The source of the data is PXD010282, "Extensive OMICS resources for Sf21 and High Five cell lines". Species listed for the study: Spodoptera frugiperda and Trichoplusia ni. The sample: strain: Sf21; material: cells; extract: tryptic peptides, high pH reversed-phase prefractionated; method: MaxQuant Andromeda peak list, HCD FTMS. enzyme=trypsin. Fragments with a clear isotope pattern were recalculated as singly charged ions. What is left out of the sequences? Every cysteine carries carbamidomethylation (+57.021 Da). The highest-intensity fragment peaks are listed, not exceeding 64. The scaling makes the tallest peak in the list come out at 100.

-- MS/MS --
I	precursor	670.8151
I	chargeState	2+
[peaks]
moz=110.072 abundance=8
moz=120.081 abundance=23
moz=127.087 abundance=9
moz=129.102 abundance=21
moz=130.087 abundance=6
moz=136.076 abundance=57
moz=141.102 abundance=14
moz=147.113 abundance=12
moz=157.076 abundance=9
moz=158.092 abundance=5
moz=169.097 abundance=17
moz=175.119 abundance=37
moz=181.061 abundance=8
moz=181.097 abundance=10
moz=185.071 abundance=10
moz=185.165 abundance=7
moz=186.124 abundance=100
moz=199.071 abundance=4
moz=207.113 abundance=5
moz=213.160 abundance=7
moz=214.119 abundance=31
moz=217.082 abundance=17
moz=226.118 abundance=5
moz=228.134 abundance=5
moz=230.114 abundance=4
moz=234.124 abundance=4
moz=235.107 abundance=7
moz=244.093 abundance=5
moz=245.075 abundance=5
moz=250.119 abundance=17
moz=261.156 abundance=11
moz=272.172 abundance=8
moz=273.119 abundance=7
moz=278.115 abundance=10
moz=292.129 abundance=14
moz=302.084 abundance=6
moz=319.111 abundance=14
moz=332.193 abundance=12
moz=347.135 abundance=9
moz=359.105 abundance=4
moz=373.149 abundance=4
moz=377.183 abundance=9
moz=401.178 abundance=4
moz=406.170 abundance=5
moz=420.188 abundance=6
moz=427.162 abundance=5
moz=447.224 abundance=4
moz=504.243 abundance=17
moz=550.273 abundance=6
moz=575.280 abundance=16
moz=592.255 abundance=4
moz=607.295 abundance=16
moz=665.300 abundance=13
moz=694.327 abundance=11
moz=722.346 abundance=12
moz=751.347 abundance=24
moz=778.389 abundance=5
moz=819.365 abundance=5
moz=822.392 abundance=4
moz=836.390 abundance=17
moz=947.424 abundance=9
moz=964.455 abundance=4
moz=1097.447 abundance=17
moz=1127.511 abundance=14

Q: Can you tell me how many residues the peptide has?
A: Residues: 12.

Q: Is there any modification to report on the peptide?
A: None to report.

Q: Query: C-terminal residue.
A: The residue is lysine (K).

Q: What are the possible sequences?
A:
  NVYQNFAGDANK (confident)

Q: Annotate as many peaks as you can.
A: {"120.081": "immonium F", "129.102": "y1-H2O", "130.087": "y1-NH3", "136.076": "immonium Y", "147.113": "y1", "186.124": "a2", "214.119": "b2", "244.093": "int AGD", "261.156": "y2", "292.129": "int YQ", "332.193": "y3", "377.183": "b3", "406.170": "int YQN", "447.224": "y4", "504.243": "y5", "575.280": "y6", "722.346": "y7", "836.390": "y8", "947.424": "y9-NH3", "964.455": "y9", "1127.511": "y10"}

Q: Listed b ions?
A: b2 and b3.

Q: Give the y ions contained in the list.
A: y1, y2, y3, y4, y5, y6, y7, y8, y9 and y10.

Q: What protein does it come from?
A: SFRICE_014130 (LOC118280960, A0A2H1WE80, Spodoptera frugiperda), residues 245 to 256.

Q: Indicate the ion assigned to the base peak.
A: m/z 186.124 is due to a2, that is, the first 2 residues (NV), charge 1+, minus CO.